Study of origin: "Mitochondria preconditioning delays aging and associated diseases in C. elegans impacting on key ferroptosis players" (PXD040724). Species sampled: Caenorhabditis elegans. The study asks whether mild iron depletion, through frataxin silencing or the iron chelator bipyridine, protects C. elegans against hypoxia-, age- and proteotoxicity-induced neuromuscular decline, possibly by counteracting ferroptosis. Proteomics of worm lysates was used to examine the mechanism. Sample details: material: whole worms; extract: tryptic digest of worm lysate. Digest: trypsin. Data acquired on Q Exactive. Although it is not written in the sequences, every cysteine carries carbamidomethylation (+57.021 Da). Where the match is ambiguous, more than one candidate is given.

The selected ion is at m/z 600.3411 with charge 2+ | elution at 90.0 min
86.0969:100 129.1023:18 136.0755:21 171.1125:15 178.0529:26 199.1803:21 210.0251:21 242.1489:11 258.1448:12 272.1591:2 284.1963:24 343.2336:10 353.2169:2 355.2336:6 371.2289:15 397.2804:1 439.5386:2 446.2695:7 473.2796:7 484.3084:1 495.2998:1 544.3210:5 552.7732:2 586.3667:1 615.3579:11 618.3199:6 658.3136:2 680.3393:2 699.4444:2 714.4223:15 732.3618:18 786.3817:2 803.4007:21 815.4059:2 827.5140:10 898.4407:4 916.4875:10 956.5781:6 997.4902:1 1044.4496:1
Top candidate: GLLLANGDLSAR (firm, 99%)
Modified residues: none; Calculated mass: 1198.6670 Da; Mass error: +0.6 ppm; Matched intensity: 46%; Bonds covered: 6 of 11; From protein: Carboxypeptidase (CELE_Y16B4A.2, K8ESM2); Residues: 209-220; Organism: Caenorhabditis elegans; Measured neutral mass: 1198.668 Da
Peak labels: 86.10 Imm-L/I; 171.11 b2; 272.16 internal LSA; 284.20 b3; 397.28 b4; 446.27 y4; 618.32 y6; 732.36 y7; 803.40 y8; 916.49 y9
Probably mixed in: ISGIIVAAAQVR, charge 2, m/z 599.37; its peaks: 258.14 b3; 371.23 b4; 473.28 y4; 484.31 b5; 544.32 y5; 615.36 y6; 714.42 y7; 827.51 y8